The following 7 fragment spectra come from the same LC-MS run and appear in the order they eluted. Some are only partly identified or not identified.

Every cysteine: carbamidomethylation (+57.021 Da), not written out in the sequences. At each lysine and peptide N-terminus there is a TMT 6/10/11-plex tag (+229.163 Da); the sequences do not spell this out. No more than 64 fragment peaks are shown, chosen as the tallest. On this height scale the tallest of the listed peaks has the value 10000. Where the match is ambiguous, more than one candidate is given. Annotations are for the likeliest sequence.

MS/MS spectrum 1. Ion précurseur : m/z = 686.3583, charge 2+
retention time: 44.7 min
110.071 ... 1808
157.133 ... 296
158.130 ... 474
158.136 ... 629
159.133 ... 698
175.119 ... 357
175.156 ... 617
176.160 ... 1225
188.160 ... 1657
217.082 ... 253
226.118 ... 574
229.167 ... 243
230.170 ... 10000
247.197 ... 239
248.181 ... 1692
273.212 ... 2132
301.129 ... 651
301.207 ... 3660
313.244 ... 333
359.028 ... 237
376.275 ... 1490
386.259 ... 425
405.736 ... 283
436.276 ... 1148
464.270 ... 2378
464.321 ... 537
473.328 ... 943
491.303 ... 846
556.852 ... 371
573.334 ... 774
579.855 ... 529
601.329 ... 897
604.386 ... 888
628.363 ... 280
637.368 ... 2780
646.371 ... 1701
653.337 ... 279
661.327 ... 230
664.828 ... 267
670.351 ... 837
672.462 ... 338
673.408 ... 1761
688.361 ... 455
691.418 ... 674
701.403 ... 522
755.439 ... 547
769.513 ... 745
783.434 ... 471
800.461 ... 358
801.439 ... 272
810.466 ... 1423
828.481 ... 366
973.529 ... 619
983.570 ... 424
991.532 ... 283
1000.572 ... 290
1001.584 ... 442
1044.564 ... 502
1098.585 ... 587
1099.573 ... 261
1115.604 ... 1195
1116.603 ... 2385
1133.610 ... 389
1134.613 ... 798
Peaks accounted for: 491.30 = y2 +KD, 604.39 = y3 +L, 301.21 = b1 +A, 464.27 = b2 +Y, 601.33 = b3 +H, 673.41 = y4-H3PO4, 810.47 = y5-H3PO4, 405.74 = y5-H3PO4++, 973.53 = y6-H3PO4, 670.35 = b4-H3PO4, 783.43 = b5-H3PO4, 273.21 = a1, 436.28 = a2, 573.33 = a3, 637.37 = prec-H3PO4++, 110.07 = imm. H, 230.17 = tag ion
Best hit: AYHS(ph)LKD
Assignment confidence: 0.99
Precursor neutral mass: 1370.702 Da

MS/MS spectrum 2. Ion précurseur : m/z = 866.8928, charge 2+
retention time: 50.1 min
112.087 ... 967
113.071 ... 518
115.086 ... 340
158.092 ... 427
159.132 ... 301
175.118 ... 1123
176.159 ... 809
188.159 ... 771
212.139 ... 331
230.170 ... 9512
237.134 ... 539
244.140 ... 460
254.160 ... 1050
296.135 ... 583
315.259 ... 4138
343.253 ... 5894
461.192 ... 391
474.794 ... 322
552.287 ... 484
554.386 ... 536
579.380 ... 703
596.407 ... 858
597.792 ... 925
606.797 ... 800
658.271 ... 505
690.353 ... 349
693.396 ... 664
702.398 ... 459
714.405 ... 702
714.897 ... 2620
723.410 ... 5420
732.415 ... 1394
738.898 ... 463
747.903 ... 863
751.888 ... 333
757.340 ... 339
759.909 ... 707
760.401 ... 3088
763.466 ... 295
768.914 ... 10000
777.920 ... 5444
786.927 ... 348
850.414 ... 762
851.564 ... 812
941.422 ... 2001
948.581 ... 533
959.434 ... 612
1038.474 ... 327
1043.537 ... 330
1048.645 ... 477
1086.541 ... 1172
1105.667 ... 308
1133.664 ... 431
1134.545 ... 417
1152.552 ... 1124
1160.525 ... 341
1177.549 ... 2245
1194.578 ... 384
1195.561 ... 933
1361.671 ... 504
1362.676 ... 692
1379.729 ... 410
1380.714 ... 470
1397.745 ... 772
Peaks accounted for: 175.12 = y1 +R, 343.25 = b1 +I, 596.41 = b3 +PR, 158.09 = y1-NH3, 244.14 = y2-H3PO4, 461.19 = y4-H3PO4, 579.38 = b3-NH3, 763.47 = b5-NH3, 948.58 = b7-H3PO4, 474.79 = b7-H3PO4++, 1133.66 = b9-H3PO4, 315.26 = a1, 112.09 = imm. R-NH3, 230.17 = tag ion
Best hit: IPRPSVS(ph)QGCS(ph)R
Assignment confidence: 0.85
Competing matches: IPRPS(ph)VSQGCS(ph)R (confidence 0.15)
Too few site-determining ions to place the modification firmly.
Precursor neutral mass: 1731.771 Da

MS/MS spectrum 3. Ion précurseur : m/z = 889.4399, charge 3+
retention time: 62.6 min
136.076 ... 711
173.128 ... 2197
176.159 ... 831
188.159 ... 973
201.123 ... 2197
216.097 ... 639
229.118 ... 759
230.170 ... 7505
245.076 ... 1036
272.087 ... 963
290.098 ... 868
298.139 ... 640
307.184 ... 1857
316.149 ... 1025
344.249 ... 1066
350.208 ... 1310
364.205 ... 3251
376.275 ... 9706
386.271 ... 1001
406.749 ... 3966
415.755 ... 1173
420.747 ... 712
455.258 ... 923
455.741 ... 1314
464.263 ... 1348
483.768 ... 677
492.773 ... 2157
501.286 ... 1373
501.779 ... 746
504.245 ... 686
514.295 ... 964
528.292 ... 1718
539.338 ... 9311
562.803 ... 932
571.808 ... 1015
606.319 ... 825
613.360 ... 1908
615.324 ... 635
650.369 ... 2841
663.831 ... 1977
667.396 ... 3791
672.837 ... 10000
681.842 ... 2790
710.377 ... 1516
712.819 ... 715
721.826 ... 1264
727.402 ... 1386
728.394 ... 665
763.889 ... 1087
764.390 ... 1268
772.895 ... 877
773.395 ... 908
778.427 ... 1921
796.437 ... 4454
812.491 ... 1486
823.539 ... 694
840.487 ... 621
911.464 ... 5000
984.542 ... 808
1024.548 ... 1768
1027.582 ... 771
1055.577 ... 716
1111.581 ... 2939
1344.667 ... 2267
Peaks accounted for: 376.28 = y1 +K, 539.34 = y2 +Y, 667.40 = y3 +Q, 796.44 = y4 +E, 911.46 = y5 +D, 1024.55 = y6 +L, 1111.58 = y7 +S, 386.27 = b1 +R, 721.83 = b12++, 650.37 = y3-NH3, 778.43 = y4-H2O, 613.36 = b4-H3PO4, 307.18 = b4-H3PO4++, 727.40 = b5-H3PO4, 364.21 = b5-H3PO4++, 840.49 = b6-H3PO4, 420.75 = b6-H3PO4++, 464.26 = b7-H3PO4++, 504.25 = b7-H2O++, 984.54 = b8-H3PO4, 492.77 = b8-H3PO4++, 1055.58 = b9-H3PO4, 528.29 = b9-H3PO4++, 571.81 = b10-H3PO4++, 615.32 = b11-H3PO4++, 1344.67 = b12-H3PO4, 672.84 = b12-H3PO4++, 712.82 = b12-H2O++, 772.90 = b14-H3PO4++, 173.13 = IS-CO internal, 201.12 = IS internal, 216.10 = SGA internal, 229.12 = DI internal, 245.08 = DE internal, 272.09 = SSD-H2O internal, 290.10 = SSD internal, 298.14 = SDI-H2O internal, 316.15 = SDI internal, 136.08 = imm. Y, 230.17 = tag ion, 773.40 = b14-H3PO4++ iso1
Best hit: RTGS(ph)NISGASSDISLDEQYK
Assignment confidence: 0.80
Competing matches: RT(ph)GSNISGASSDISLDEQYK (confidence 0.20)
Too few site-determining ions to place the modification firmly.
Precursor neutral mass: 2665.298 Da

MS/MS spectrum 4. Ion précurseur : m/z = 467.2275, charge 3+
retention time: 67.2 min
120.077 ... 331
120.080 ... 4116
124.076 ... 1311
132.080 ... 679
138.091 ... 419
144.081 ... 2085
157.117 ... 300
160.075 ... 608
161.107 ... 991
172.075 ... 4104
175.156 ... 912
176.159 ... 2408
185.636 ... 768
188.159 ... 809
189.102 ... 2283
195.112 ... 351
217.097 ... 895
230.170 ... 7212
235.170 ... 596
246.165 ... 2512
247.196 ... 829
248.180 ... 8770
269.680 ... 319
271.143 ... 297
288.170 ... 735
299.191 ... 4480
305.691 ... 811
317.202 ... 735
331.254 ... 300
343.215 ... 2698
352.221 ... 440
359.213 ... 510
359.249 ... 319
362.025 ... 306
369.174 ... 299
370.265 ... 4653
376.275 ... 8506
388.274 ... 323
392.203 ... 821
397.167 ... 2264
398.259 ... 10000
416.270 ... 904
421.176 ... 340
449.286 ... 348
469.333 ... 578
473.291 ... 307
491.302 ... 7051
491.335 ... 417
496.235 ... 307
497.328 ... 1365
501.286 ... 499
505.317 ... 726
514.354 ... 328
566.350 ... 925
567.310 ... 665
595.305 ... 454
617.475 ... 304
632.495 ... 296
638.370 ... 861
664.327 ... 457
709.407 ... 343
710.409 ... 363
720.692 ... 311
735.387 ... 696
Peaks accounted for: 376.28 = y1 +K, 491.30 = y2 +D, 638.37 = y3 +F, 397.17 = b1 +S(ph), 496.24 = b2 +V, 595.31 = b3 +V, 359.25 = y1-NH3, 473.29 = y2-H2O, 398.26 = b2-H3PO4, 497.33 = b3-H3PO4, 664.33 = b4-H3PO4, 369.17 = a1, 567.31 = a3, 120.08 = imm. F, 230.17 = tag ion
Best hit: S(ph)VVS(ph)FDK
Assignment confidence: 0.99
Precursor neutral mass: 1398.661 Da

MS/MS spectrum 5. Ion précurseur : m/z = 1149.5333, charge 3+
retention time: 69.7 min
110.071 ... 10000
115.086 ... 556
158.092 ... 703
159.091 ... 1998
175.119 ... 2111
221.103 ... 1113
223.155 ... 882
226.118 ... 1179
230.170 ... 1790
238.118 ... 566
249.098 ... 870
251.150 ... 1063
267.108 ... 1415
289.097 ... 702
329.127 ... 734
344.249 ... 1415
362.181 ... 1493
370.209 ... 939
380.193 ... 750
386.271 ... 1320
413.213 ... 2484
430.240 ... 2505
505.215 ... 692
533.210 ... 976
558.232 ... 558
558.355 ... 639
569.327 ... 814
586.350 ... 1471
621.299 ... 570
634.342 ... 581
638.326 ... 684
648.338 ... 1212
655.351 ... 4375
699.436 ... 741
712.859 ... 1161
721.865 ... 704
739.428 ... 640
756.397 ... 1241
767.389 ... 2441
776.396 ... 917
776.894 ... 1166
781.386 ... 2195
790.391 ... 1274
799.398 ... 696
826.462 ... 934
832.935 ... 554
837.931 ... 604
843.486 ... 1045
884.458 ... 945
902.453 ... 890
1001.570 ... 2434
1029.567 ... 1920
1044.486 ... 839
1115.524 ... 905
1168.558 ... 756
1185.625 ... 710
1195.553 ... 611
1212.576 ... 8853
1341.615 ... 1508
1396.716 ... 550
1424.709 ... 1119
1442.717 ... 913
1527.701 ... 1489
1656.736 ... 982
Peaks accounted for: 175.12 = y1 +R, 430.24 = y4 +PSA, 655.35 = y6 +PQ, 756.40 = y7 +T, 884.46 = y8 +Q, 1044.49 = y9 +C, 1115.52 = y10 +A, 1212.58 = y11 +P, 1341.62 = y12 +E, 1527.70 = y13 +W, 1656.74 = y14 +E, 386.27 = b1 +R, 586.35 = b3 +AE, 699.44 = b4 +L, 843.49 = b6 +GS, 1029.57 = b7 +W, 158.09 = y1-NH3, 413.21 = y4-NH3, 638.33 = y6-NH3, 1195.55 = y11-NH3, 569.33 = b3-NH3, 739.43 = b5-NH3, 826.46 = b6-NH3, 1185.63 = b9-H3PO4, 1442.72 = b11-H3PO4, 721.87 = b11-H3PO4++, 790.39 = b12-H3PO4++, 558.36 = a3, 1001.57 = a7, 223.16 = HL-CO internal, 226.12 = PQ internal, 249.10 = EH-H2O internal, 251.15 = HL internal, 267.11 = EH internal, 289.10 = CQ internal, 329.13 = PAC internal, 362.18 = EHL-H2O internal, 380.19 = EHL internal, 558.23 = PACQT internal, 110.07 = imm. H, 159.09 = imm. W, 230.17 = tag ion
Best hit: RAELGSWSS(ph)QEHLEWEPACQTPQPSAR
Assignment confidence: 0.55
Competing matches: RAELGSWS(ph)SQEHLEWEPACQTPQPSAR (confidence 0.45)
Too few site-determining ions to place the modification firmly.
Precursor neutral mass: 3445.578 Da

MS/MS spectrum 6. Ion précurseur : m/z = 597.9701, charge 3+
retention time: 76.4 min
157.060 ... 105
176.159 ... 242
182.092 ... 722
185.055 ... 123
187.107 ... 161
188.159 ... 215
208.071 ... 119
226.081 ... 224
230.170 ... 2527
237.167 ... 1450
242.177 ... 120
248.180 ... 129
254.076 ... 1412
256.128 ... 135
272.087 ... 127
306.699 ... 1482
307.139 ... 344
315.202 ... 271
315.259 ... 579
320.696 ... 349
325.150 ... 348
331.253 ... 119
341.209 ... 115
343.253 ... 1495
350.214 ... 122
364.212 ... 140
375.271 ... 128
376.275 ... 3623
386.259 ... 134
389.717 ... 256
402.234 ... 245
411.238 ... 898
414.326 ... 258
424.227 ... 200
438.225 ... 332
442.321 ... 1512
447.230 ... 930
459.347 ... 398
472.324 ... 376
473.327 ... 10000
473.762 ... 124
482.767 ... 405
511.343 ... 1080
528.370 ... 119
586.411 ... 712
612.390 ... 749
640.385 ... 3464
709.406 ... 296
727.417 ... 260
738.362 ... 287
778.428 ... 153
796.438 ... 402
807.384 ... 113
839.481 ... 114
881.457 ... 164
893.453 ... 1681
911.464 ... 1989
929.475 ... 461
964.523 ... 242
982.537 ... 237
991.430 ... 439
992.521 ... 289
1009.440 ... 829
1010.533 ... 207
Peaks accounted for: 376.28 = y1 +K, 473.33 = y2 +P, 237.17 = y2++, 586.41 = y3 +L, 343.25 = b1 +L, 442.32 = b2 +V, 738.36 = b4 +S(ph)E, 511.34 = b3-H3PO4, 640.39 = b4-H3PO4, 727.42 = b5-H3PO4, 807.38 = b5-H2O, 1009.44 = b7-H3PO4, 315.26 = a1, 414.33 = a2, 230.17 = tag ion
Best hit: LVS(ph)ESS(ph)DVLPK
Assignment confidence: 0.95
Precursor neutral mass: 1790.888 Da

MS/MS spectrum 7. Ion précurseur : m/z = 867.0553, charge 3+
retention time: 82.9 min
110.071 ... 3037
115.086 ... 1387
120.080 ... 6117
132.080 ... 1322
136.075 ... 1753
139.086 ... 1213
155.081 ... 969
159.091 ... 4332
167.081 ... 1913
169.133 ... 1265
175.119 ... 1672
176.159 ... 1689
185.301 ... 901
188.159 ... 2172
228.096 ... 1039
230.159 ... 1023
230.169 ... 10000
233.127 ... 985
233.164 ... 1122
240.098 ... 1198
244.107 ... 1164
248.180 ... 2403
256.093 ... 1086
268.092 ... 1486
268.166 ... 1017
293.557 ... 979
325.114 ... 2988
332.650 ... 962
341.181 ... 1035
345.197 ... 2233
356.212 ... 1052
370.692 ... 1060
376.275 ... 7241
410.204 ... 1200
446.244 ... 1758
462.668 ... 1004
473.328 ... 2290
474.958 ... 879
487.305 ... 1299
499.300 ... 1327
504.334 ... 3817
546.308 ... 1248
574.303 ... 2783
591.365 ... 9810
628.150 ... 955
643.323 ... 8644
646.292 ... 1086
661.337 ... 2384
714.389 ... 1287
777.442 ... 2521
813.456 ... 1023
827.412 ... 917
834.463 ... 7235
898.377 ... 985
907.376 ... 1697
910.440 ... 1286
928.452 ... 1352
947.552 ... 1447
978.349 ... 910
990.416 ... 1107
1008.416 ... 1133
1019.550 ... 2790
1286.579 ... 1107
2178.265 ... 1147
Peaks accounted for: 376.28 = y1 +K, 504.33 = y2 +Q, 591.37 = y3 +S, 777.44 = y4 +W, 834.46 = y5 +G, 947.55 = y6 +L, 345.20 = b1 +D, 446.24 = b2 +T, 574.30 = b3 +Q, 487.31 = y2-NH3, 643.32 = b4-H3PO4, 827.41 = b6-H3PO4, 907.38 = b6-H2O, 928.45 = b7-H3PO4, 1008.42 = b7-H2O, 546.31 = a3, 244.11 = GW internal, 159.09 = imm. W, 230.17 = tag ion
Best hit: DTQS(ph)PSTCS(ph)EGLLGWSQK
Assignment confidence: 0.85
Competing matches: DTQS(ph)PST(ph)CSEGLLGWSQK (confidence 0.05)
Too few site-determining ions to place the modification firmly.
Precursor neutral mass: 2598.144 Da

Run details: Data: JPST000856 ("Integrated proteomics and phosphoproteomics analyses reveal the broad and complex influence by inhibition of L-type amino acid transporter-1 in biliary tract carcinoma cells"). This sample is of Homo sapiens origin. Conditions of this sample: strain: KKU-100; material: biliary tract cancer cells; extract: IMAC phosphopeptide enrichment. Enzyme: trypsin. Note that the instrument was Q Exactive.